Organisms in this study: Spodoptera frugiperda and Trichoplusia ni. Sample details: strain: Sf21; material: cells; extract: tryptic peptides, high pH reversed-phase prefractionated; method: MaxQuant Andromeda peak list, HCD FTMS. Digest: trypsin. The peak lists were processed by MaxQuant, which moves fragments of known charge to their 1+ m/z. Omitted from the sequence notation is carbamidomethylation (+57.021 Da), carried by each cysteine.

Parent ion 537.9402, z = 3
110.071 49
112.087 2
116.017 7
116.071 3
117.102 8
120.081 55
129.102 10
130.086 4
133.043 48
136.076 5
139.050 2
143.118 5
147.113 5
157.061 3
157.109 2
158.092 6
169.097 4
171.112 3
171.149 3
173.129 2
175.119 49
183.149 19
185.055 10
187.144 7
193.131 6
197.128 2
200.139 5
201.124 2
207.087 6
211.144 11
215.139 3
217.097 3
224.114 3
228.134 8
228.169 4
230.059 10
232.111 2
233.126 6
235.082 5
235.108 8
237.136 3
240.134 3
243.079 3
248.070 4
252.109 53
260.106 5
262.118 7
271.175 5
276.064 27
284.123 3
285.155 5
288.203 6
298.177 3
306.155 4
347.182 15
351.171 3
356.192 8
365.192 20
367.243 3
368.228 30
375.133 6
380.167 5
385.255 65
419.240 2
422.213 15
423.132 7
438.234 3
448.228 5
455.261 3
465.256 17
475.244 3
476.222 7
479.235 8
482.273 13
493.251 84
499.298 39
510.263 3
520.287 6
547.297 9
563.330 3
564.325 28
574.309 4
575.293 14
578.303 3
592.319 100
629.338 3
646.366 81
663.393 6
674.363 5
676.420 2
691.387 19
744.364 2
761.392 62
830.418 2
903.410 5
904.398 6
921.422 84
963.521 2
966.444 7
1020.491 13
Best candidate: HNIGAVVCDFNPLR (0.99)
Molecular formula: C70H110N22O20S
Calculated monoisotopic mass: 1610.7987 Da
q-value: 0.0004
Measured neutral mass: 1610.799 Da
Order not shown by the fragments: H1-N2
Labelled peaks:
175.119: y1
288.203: y2
385.255: y3
193.131: y3^2
499.298: y4
646.366: y5
761.392: y6
921.422: y7
1020.491: y8
252.109: b2
365.192: b3
422.213: b4
493.251: b5
592.319: b6
691.387: b7
966.444: b9
157.109: y1-H2O
158.092: y1-NH3
271.175: y2-NH3
367.243: y3-H2O
368.228: y3-NH3
482.273: y4-NH3
629.338: y5-NH3
744.364: y6-NH3
903.410: y7-H2O
904.398: y7-NH3
235.082: b2-NH3
347.182: b3-H2O
475.244: b5-H2O
476.222: b5-NH3
574.309: b6-H2O
575.293: b6-NH3
674.363: b7-NH3
224.114: a2
465.256: a5
564.325: a6
663.393: a7
143.118: internal IG-CO
171.112: internal IG
183.149: internal PL-CO
200.139: internal NI-CO
211.144: internal PL
228.134: internal NI
232.111: internal VC-CO
248.070: internal CD-CO
260.106: internal VC
262.118: internal FN
276.064: internal CD
285.155: internal NIG
356.192: internal NIGA
375.133: internal VCD
423.132: internal CDF
110.071: imm. H
112.087: imm. R-NH3
120.081: imm. F
133.043: imm. C(cam)